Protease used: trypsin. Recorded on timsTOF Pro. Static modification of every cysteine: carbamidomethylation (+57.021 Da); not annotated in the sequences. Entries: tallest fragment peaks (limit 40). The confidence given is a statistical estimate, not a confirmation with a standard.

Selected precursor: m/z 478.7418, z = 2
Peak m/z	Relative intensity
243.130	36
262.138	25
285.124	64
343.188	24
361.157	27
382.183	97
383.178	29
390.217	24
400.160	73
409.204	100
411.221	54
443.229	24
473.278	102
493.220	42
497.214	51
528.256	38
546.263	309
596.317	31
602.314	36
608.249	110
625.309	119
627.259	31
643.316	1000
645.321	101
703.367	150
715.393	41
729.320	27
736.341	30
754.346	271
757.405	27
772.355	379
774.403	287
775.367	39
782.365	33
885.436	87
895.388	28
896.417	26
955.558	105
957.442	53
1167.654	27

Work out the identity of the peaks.
LE internal = 243.130, y2 = 262.138, PHF internal = 382.183, HFD internal = 400.160, y3 = 409.204, b4 = 411.221, y7 2+ = 443.229, PHFD internal = 497.214, y4-H2O = 528.256, y4 = 546.263, y5-H2O = 625.309, y5 = 643.316, y6-H2O = 754.346, y6 = 772.355, y7 = 885.436

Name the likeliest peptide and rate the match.
* ALEPHFDK - very high